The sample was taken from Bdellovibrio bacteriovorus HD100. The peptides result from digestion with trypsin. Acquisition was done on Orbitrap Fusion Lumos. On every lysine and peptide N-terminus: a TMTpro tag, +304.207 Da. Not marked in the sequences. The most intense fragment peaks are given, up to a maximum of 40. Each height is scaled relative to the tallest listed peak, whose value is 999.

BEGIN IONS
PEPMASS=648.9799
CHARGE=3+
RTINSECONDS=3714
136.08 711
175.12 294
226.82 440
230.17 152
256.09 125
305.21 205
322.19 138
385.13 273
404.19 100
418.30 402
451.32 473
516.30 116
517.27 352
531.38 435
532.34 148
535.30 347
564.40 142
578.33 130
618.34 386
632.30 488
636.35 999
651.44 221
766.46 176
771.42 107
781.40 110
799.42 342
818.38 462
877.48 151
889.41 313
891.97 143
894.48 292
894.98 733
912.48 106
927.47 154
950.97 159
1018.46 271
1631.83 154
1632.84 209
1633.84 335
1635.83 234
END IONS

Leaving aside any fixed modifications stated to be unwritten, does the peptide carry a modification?
No.

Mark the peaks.
imm. Y (136.08) | y1+ (175.12) | intact tag (305.21) | y3+ (404.19) | y4+ (517.27) | b2+ (535.30) | b3-H2O+ (618.34) | y5+ (632.30) | b3+ (636.35) | a4+ (771.42) | b4-H2O+ (781.40) | b4+ (799.42) | y6+ (818.38) | y7+ (889.41) | b5+ (927.47) | y8+ (1018.46)

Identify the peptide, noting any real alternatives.
#1 TETYQEAWDLNDR | 99%

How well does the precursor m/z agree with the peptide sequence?
-0.4 ppm, based on a calculated m/z of 648.9801.

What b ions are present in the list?
b2, b3, b4 and b5.